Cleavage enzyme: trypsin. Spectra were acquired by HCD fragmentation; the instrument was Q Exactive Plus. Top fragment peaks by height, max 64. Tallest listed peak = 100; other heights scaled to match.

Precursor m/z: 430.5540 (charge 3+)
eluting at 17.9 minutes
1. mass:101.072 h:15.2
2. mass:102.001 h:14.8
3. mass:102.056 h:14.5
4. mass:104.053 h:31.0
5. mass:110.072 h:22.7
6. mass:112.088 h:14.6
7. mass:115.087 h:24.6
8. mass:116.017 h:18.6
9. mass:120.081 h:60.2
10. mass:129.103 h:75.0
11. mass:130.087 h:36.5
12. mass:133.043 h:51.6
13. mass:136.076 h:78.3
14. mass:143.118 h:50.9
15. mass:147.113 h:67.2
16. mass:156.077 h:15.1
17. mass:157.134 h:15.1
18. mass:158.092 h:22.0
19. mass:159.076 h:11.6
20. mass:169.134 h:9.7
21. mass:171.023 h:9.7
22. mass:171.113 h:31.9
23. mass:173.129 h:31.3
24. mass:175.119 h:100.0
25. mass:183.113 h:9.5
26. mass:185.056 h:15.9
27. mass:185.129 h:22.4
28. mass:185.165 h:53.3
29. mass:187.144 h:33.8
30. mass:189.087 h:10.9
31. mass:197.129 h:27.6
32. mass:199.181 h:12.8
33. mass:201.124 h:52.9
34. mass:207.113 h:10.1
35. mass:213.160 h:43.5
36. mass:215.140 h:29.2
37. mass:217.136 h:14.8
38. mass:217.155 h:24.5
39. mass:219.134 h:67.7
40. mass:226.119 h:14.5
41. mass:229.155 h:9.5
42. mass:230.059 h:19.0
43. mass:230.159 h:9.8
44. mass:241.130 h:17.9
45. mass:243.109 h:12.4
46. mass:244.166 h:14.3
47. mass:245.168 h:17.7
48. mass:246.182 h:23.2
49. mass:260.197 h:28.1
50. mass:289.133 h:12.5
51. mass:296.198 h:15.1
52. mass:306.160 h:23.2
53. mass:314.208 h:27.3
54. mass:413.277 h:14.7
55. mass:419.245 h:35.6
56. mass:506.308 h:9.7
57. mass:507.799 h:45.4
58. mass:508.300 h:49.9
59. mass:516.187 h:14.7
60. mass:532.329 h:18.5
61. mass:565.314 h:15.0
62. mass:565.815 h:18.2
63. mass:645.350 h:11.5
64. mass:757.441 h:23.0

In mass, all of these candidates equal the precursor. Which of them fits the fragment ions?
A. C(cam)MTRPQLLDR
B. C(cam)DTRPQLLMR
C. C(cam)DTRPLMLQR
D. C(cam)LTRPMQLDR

B fits best.

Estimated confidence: high
Matched peaks:
- y1, 175.119
- a1, 133.043
- y8++ M+1, 508.300
- y8++, 507.799
- y3, 419.245
- M immonium, 104.053
- y2, 306.160
- y6, 757.441
- y1-NH3, 158.092
- y4, 532.329
- y9++ M+1, 565.815
- Q immonium, 101.072
- y9++, 565.314
- b4-NH3, 516.187
- R-NH3 immonium, 112.088
- y2-NH3, 289.133